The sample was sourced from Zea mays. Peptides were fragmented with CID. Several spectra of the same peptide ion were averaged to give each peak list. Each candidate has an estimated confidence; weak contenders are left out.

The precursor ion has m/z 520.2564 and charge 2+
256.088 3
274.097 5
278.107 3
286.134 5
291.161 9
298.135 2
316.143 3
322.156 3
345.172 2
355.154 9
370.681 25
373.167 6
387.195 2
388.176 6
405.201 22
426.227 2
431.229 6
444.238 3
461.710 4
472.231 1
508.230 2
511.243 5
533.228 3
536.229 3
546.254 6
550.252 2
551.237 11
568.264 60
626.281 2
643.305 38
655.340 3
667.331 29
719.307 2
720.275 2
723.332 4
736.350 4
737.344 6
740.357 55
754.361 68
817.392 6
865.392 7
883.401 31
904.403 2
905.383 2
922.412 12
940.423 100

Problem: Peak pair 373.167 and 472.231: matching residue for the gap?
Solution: The spacing of 99.064 matches valine (V), whose residue mass is 99.068.

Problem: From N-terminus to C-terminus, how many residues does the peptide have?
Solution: Number of residues: 10.

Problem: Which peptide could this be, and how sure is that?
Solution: VGESVYNSGK
How sure: secure

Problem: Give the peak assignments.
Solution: y9 940.42, y7 754.36, y5 568.26, y8 883.40, y6 667.33, y4 405.20, y9-H2O 922.41, y5-NH3 551.24, b4-H2O 355.15, y3 291.16, y8-H2O 865.39, y4-NH3 388.18, b4 373.17, prec-H2O 2+ 511.24, internal-GES 274.10, b3 286.13, y9-H2O 2+ 461.71, y7-H2O 736.35, a5 444.24, internal-GES-H2O 256.09, internal-ESV 316.14, internal-YN 278.11, y5-H2O 550.25, y4-H2O 387.20, internal-ESV-H2O 298.14, a4 345.17, b5 472.23

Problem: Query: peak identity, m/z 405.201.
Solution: The m/z 405.201 peak is y4, meaning the last 4 residues (NSGK), charge 1+.

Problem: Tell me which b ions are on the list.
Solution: b3, b4 and b5.